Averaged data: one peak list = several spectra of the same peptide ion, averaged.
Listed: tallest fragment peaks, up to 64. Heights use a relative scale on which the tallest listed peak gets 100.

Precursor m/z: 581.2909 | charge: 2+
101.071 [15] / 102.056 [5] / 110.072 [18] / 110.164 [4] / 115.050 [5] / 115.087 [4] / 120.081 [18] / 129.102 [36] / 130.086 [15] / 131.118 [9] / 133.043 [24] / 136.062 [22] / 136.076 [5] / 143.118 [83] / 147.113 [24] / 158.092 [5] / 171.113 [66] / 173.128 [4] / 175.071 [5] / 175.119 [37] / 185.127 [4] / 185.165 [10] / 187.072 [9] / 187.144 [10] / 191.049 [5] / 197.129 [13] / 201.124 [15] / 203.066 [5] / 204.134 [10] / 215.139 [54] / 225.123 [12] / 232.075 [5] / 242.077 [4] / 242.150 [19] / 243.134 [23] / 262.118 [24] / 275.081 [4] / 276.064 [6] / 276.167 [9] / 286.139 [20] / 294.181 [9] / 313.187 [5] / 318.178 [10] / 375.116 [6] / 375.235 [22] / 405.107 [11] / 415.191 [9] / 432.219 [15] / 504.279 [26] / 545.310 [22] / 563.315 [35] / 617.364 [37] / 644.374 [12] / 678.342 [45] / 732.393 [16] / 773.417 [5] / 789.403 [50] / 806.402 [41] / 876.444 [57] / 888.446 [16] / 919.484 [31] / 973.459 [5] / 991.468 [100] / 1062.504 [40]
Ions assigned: 175.119: y1; 375.235: y3; 504.279: y4; 617.364: y5; 732.393: y6; 789.403: y7; 876.444: y8; 991.468: y9; 1062.504: y10; 171.113: b2; 286.139: b3; 158.092: y1-17; 973.459: y9-18; 143.118: a2; 173.128: SI-28 internal; 175.071: DS-28 internal; 187.072: AD internal; 201.124: SI internal; 203.066: DS internal; 215.139: IE-28 internal; 225.123: IE-18 internal; 243.134: IE internal; 375.116: DSGD internal; 102.056: imm E
Potential peptides:
  VADSGDIESIR (confidence 99%)
PTMs: none; Elemental formula: C47H80N14O20; Calculated mass: 1160.5673 Da; Share of listed intensity explained: 54%; Protein match: Transaldolase A (talA, P0A867); Protein positions: 14-24; Species: Escherichia coli

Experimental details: Organism(s): Escherichia coli. MS/MS fragmentation: HCD.